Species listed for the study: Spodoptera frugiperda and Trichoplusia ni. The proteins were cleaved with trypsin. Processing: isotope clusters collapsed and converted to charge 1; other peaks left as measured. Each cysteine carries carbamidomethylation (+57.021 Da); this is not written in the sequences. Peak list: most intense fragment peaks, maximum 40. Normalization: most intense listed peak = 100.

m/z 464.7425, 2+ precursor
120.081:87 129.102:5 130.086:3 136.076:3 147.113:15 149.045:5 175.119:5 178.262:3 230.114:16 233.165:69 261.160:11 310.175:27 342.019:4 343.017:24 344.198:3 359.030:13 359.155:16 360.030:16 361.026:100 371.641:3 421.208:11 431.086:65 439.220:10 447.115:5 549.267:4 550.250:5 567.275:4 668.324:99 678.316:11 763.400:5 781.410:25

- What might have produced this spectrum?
  FLTQEYK
Certainty: 0.99
Other candidates: none

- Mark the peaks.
  immonium F 120.081, y1-H2O 129.102, y1-NH3 130.086, immonium Y 136.076, y1 147.113, internal-TQ 230.114, a2 233.165, b2 261.160, y2 310.175, b3-H2O 344.198, internal-TQE 359.155, y3-H2O 421.208, y3 439.220, y4-H2O 549.267, y4-NH3 550.250, y4 567.275, y5 668.324, y6-H2O 763.400, y6 781.410

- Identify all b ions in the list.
  b2.